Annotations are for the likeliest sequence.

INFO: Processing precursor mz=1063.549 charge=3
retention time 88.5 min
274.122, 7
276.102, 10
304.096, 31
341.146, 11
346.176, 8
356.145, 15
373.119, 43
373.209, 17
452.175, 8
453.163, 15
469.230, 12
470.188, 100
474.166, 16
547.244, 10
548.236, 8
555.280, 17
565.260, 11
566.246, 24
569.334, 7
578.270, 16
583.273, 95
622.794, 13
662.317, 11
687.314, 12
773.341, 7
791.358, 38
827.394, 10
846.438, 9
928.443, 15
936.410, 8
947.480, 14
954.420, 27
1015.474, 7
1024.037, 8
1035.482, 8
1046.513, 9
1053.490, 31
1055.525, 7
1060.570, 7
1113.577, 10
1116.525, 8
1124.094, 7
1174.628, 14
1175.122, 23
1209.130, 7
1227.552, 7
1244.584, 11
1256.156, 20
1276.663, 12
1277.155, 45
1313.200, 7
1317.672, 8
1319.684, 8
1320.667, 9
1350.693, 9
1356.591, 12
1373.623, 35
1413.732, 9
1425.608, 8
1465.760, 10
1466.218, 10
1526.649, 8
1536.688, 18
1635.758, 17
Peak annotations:
373.209	y_3
569.334	y_5
1319.684	y_12
1024.037	y_19²⁺
1124.094	y_21²⁺
1174.628	y_22²⁺
1256.156	y_23²⁺
565.260	b_5
1465.760	y_13-NH3
346.176	b_3-H2O
547.244	b_5-H2O
548.236	b_5-NH3
1350.693	b_25-NH3²⁺
1175.122	y_22²⁺ 13C
Peptide: LSYSNLYTSISVLAGHYASYGPKFPVPEK
Estimated confidence: 90%
Elemental formula: C150H222N34O43 | Calculated mass: 3187.6230 Da | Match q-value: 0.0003 | Species: Ectocarpus siliculosus
Probable second peptide in the scan: ASVDDFPMVVHLVSDEKEQLTSEALEAAR (3+), giving y_8 846.438, y_9 947.480, y_10 1060.570, y_12 1317.672

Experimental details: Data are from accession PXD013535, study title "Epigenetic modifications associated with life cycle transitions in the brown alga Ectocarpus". Organism of origin: Ectocarpus siliculosus. Sample conditions: strain: Ec32; material: histones from isolated nuclei; extract: acid-extracted histones, SDS-PAGE gel band, protease digest. Enzyme: trypsin. Fragmentation by HCD; spectra measured on Q Exactive HF-X.